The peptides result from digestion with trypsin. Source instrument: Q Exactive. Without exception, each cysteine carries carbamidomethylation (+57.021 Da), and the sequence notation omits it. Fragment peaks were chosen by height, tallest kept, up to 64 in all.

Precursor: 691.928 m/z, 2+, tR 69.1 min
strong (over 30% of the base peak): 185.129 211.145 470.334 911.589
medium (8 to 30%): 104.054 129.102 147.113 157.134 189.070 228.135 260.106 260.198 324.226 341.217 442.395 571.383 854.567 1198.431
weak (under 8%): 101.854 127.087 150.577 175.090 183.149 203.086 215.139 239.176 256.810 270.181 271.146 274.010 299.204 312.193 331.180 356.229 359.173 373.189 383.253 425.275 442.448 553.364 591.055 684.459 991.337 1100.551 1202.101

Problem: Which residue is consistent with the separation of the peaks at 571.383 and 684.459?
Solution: It works out to 113.076, which fits leucine or isoleucine (L/I) (residue mass 113.084).

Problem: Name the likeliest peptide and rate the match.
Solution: IAMGVGGLITPLIK
Confidence in the match: 0.99

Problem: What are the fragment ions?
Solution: M immonium = 104.05, y(1)-H2O = 129.10, y(1) = 147.11, a(2) = 157.13, AM-CO internal = 175.09, PL-CO internal = 183.15, b(2) = 185.13, MG internal = 189.07, AM internal = 203.09, PL internal = 211.15, IT internal = 215.14, GGL internal = 228.14, AMG internal = 260.11, y(2) = 260.20, ITP internal = 312.19, PLI internal = 324.23, GGLI internal = 341.22, AMGV internal = 359.17, b(4) = 373.19, LITP internal = 425.28, y(4) = 470.33, y(5)-H2O = 553.36, y(5) = 571.38, y(6) = 684.46, y(8) = 854.57, y(9) = 911.59

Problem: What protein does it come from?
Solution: Sodium/glutamate symporter (HMPREF9195_01427, A0AA87NRC1, Treponema medium), residues 231 to 244.

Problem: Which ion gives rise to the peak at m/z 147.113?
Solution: Identity of m/z 147.113: y(1) - the last residue (K), charge 1+.

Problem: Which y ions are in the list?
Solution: y1, y2, y4, y5, y6, y8 and y9.